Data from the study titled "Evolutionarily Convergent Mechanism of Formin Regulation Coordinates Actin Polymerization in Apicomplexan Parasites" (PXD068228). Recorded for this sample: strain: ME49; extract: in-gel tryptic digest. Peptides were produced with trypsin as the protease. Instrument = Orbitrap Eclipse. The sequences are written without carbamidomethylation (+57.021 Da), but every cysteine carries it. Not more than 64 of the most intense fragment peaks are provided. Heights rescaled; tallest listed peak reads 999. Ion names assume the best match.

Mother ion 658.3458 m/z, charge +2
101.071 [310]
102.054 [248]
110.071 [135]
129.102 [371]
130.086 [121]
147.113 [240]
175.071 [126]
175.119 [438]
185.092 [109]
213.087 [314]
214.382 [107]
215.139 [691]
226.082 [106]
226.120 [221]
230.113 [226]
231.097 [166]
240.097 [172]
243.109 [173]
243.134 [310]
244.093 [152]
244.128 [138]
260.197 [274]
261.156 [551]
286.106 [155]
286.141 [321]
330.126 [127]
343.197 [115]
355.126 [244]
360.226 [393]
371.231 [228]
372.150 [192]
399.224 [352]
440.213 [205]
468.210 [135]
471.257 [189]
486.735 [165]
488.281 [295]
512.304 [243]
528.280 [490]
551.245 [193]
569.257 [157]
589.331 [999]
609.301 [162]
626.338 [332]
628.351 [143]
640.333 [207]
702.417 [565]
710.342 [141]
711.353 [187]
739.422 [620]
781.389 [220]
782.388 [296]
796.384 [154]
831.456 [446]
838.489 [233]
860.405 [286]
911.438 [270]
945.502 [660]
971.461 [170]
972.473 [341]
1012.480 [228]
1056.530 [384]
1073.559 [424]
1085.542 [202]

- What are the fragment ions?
  m/z 147.11: y1
m/z 261.16: y2
m/z 360.23: y3
m/z 488.28: y4
m/z 589.33: y5
m/z 702.42: y6
m/z 831.46: y7
m/z 945.50: y8
m/z 1073.56: y9
m/z 243.13: b2
m/z 129.10: y1-H2O
m/z 130.09: y1-NH3
m/z 244.13: y2-NH3
m/z 471.26: y4-NH3
m/z 1056.53: y9-NH3
m/z 528.28: y9-H2O++
m/z 468.21: b4-NH3
m/z 710.34: b6-NH3
m/z 215.14: a2
m/z 343.20: a3
m/z 226.08: int(NE-H2O)
m/z 230.11: int(TQ)
m/z 243.11: int(QN)
m/z 244.09: int(NE)
m/z 372.15: int(EQN)
m/z 101.07: immonium Q
m/z 102.05: immonium E

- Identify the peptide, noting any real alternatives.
  LEQNEITQVNK (prob. 0.99)

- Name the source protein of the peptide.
  Uncharacterized protein (TGME49_237290, S8GDU3), residues 515 to 525.

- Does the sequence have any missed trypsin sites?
  No site was missed.